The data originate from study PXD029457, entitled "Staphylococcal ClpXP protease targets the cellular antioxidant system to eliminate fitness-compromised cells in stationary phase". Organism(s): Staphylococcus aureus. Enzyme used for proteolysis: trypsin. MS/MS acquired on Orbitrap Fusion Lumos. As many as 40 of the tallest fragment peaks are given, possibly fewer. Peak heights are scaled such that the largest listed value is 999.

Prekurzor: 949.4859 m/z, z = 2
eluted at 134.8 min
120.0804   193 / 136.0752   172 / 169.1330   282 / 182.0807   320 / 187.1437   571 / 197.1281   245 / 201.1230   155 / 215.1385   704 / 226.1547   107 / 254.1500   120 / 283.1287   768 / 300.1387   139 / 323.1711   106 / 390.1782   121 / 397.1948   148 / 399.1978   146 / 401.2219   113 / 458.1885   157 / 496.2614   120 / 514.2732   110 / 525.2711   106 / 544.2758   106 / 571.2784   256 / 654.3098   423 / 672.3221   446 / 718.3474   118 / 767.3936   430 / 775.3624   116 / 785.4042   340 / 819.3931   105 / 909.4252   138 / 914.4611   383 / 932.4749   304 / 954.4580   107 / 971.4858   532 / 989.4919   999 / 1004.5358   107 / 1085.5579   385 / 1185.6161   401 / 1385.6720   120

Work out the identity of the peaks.
182.0807: y1+
283.1287: y2+
215.1385: b2+
672.3221: b6+
785.4042: b7+
932.4749: b8+
989.4919: b9+
1185.6161: b11+
197.1281: b2-H2O+
525.2711: b5-H2O+
654.3098: b6-H2O+
767.3936: b7-H2O+
914.4611: b8-H2O+
971.4858: b9-H2O+
1385.6720: b13-H2O+
187.1437: a2+
254.1500: internal-GPV
458.1885: internal-AQEE
514.2732: internal-PVMSV
120.0804: imm. F
136.0752: imm. Y

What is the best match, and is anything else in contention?
TIAQEEIFGPVMSVITY
Estimated probability: 0.99
Not ruled out: none

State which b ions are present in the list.
b2, b6, b7, b8, b9 and b11.

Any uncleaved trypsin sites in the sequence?
No.

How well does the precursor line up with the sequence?
Against the calculated m/z of 949.4844, the error is +1.6 ppm.

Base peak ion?
Ion: b9+. m/z: 989.4919. Corresponds to the first 9 residues (TIAQEEIFG), charge 1+.